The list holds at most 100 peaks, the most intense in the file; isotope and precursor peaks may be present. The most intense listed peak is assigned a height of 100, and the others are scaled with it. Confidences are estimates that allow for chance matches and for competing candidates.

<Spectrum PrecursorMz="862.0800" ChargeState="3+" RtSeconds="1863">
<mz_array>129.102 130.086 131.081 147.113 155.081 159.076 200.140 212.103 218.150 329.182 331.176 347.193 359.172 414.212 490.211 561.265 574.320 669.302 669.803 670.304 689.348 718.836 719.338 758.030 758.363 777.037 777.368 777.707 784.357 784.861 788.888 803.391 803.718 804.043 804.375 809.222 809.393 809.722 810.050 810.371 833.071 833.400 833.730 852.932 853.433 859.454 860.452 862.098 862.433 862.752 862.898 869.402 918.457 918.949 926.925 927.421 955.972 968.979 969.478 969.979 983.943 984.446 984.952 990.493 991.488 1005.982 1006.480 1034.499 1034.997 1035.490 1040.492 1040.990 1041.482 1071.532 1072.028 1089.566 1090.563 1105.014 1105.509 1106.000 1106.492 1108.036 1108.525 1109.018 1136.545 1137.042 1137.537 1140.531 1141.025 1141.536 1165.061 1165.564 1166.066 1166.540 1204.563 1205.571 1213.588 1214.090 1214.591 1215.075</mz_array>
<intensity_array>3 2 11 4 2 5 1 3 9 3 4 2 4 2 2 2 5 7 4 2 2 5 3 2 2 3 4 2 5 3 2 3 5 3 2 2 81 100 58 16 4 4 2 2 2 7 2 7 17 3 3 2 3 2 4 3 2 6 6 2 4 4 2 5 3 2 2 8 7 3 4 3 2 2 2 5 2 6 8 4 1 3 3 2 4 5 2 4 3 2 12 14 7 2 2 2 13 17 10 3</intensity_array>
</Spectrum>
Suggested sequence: SAPGGFMTMKRDTDVMGLDNLEAK (prob. 99%)
Modifications: none; Monoisotopic mass: 2583.2131 Da; Precursor mass error: +1.9 ppm; Intensity explained: 72%; Cleavages seen: 18 of 23; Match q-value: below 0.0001; Protein: Bifunctional purine biosynthesis protein PurH (purH, B2URE6); Protein positions: 365-388; Organism: Akkermansia muciniphila; Observed mass: 2583.218 Da; Residues whose order the peaks leave open: R11-D14, G17-L18, N20-L21
Interpreted peaks:
809.722	y22^3+i
809.393	y22^3
810.050	y22^3+2i
1214.090	y22^2+i
1165.564	y21^2+i
1213.588	y22^2
1165.061	y21^2
131.081	a2
1214.591	y22^2+2i
218.150	y2
1034.499	y18^2
1166.066	y21^2+2i
1034.997	y18^2+i
859.454	y8
968.979	y17^2
969.478	y17^2+i
159.076	b2
990.493	y9
1089.566	y10
1137.042	y20^2+i
574.320	y5
833.400	y23^3+i
1136.545	y20^2
833.071	y23^3
147.113	y1
777.368	y21^3+i
359.172	PGGF internal
1035.490	y18^2+2i
129.102	y1-H2O
212.103	PGG internal
777.037	y21^3
329.182	y3-H2O
1108.036	y19^2
918.457	y16^2
991.488	y9+i
1090.563	y10+i
347.193	y3
1137.537	y20^2+2i
833.730	y23^3+2i
860.452	y8+i
969.979	y17^2+2i
777.707	y21^3+2i
689.348	y6
490.211	PGGFM internal
788.888	y14^2
130.086	y1-NH3
852.932	y15^2
853.433	y15^2+i
200.140	y2-H2O

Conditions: Sample source (organism): Akkermansia muciniphila ATCC BAA-835. Sample conditions: strain: MucT (ATCC BAA-835); material: cells; medium: basal medium; treatment: vehicle control; time: 12 h. Cleavage enzyme: trypsin. MS/MS on Orbitrap Exploris 480, fragmentation by HCD.